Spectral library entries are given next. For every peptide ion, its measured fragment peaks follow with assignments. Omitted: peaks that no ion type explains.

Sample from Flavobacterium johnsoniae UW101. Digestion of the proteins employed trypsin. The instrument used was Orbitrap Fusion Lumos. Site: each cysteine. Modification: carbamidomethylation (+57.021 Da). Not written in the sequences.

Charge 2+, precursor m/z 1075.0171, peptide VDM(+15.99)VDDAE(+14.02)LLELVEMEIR
175.118 37 y1
215.101 21 b2
219.115 14 internal-M(+15.99)V-28
243.133 7 internal-LE
247.110 15 internal-M(+15.99)V
263.068 44 internal-DM(+15.99)
271.175 10 y2-17
288.201 56 y2
298.138 17 b3-64
302.096 6 internal-DDA
330.128 12 internal-VDD
344.126 12 b3-18
356.216 11 internal-LLE
362.136 84 b3
390.131 10 internal-EME
417.243 9 y3
433.209 6 a4
445.154 11 internal-DDAE(+14.02)
461.204 5 b4
477.162 20 internal-DM(+15.99)VD
548.284 37 y4
627.259 6 b6-64
659.314 5 y5-18
673.246 10 b6-18
677.325 40 y5
691.257 6 b6
698.294 7 b7-64
744.289 6 b7-18
762.292 6 b7
776.394 36 y6
841.351 5 b8-64
889.477 55 y7
905.354 6 b8
1000.508 9 y8-18
1018.519 63 y8
1131.601 100 y9
1244.684 80 y10
1369.735 7 y11-18
1387.742 62 y11
1458.779 48 y12
1573.805 37 y13
1671.817 5 y14-17
1688.831 47 y14
1787.894 13 y15
Confidence: 0.90